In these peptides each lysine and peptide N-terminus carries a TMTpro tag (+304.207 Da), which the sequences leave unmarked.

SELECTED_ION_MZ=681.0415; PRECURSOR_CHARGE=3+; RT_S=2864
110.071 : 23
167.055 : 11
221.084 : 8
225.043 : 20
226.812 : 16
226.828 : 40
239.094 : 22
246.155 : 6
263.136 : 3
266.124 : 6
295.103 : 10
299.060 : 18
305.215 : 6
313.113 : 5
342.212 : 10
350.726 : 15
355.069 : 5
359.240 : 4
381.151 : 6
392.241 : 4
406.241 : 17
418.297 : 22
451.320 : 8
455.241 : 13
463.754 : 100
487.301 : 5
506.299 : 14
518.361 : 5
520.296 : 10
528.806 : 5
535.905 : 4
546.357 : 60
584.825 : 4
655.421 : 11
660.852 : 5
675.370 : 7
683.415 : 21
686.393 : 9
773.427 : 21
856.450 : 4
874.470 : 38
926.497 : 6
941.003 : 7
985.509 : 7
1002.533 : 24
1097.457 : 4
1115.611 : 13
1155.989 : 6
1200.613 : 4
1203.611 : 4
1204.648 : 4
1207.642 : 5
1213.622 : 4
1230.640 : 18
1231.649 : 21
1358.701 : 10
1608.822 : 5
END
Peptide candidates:
* LQHQDLQTSAQQIAR 0.99
PTMs: only the fixed ones
Elemental formula: C80[13C]7H146N26[15N]2O28
Theoretical neutral mass: 2040.1037 Da
Precursor mass error: -0.5 ppm
Explained intensity: 66%
Bond coverage: 12 of 14
Neutral mass: 2040.103 Da
Residues whose order the peaks leave open: A10-Q11, A14-R15
Labelled peaks: 463.754 is b5++, 546.357 is b2+, 874.470 is y8+, 1002.533 is y9+, 110.071 is immonium H, 418.297 is b1+, 773.427 is y7+, 1231.649 is y11+ isotope, 683.415 is b3+, 1230.640 is y11+, 406.241 is b4++, 1115.611 is y10+, 455.241 is b5-NH3++, 655.421 is a3+, 520.296 is b6++, 342.212 is b3++, 1358.701 is y12+, 686.393 is y6+, 985.509 is y9-NH3+, 675.370 is precursor-NH3+++, 926.497 is b5+, 381.151 is internal HQD, 246.155 is y2+, 266.124 is internal QH, 305.215 is whole tag, 518.361 is a2+, 487.301 is y4+, 1213.622 is y11-NH3+, 359.240 is y3+

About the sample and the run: Digestion was done with trypsin. Mass spectrometer used: Orbitrap Fusion Lumos.